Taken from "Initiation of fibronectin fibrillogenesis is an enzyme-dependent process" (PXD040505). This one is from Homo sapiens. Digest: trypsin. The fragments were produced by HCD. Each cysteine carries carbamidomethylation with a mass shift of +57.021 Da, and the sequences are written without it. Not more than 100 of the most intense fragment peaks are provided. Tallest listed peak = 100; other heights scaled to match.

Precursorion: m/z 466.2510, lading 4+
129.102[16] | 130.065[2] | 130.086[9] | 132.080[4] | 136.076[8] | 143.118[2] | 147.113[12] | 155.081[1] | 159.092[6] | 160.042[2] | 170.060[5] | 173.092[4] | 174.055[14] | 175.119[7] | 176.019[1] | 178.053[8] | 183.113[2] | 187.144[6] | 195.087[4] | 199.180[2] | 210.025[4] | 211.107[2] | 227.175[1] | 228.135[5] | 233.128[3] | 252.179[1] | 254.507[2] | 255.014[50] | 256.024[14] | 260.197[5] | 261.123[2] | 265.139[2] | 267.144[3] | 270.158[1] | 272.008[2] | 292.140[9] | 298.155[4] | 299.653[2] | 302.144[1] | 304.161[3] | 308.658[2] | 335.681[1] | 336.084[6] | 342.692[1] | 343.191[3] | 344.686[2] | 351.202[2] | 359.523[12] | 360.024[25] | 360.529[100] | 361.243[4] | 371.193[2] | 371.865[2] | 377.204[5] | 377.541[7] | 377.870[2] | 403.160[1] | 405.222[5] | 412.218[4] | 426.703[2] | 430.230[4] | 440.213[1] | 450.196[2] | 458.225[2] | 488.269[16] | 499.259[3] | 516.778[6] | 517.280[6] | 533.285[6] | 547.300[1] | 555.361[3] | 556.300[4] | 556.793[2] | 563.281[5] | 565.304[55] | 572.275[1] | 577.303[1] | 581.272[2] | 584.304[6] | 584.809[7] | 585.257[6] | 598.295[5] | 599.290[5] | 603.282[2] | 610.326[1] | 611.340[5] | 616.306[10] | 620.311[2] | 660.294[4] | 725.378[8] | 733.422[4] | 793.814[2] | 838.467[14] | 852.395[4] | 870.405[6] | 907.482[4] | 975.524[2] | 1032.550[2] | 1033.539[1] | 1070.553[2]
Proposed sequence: not identified
Precursor neutral mass: 1860.975 Da